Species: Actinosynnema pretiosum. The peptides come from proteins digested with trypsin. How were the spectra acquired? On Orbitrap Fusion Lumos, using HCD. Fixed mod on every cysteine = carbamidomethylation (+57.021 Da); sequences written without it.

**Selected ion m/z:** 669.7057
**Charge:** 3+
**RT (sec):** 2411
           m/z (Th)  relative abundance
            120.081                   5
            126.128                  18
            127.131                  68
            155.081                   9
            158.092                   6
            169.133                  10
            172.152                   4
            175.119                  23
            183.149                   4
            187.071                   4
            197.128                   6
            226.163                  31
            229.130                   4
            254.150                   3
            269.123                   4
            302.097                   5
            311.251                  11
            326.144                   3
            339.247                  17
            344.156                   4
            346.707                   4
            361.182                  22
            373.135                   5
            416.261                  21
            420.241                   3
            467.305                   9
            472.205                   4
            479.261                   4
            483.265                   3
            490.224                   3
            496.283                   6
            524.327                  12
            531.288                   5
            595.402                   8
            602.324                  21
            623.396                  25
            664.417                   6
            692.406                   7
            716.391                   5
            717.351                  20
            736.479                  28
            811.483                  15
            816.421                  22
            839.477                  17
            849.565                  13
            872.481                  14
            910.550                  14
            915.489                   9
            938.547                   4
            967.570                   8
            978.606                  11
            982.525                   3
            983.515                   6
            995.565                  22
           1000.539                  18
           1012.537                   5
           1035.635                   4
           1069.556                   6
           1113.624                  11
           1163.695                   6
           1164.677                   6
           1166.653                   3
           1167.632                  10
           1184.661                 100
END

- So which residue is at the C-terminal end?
  Arginine, i.e. R.

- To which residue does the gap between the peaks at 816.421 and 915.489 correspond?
  The separation is 99.068, consistent with valine (V) at residue mass 99.068.

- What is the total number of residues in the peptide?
  19 residues in total.

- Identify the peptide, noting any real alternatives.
  1) PLERPVFVGPVVDADAVAR [99%]

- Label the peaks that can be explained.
  120.081 → immonium F
158.092 → y_1-NH3
175.119 → y_1
183.149 → a_2
229.130 → y_2-NH3
254.150 → int(VGP)
302.097 → int(DAD)
346.707 → b_6 2+
373.135 → int(DADA)
416.261 → y_4
420.241 → b_7 2+
479.261 → b_4-NH3
496.283 → b_4
531.288 → y_5
602.324 → y_6
664.417 → a_6
692.406 → b_6
717.351 → y_7
811.483 → a_7
816.421 → y_8
839.477 → b_7
872.481 → b_17-H2O 2+
910.550 → a_8
915.489 → y_9
938.547 → b_8
967.570 → a_9
995.565 → b_9
1012.537 → y_10
1069.556 → y_11

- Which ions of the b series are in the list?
  b4, b6, b7, b8 and b9.

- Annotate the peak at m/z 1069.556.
  The m/z 1069.556 peak is y_11, meaning the last 11 residues (GPVVDADAVAR), charge 1+.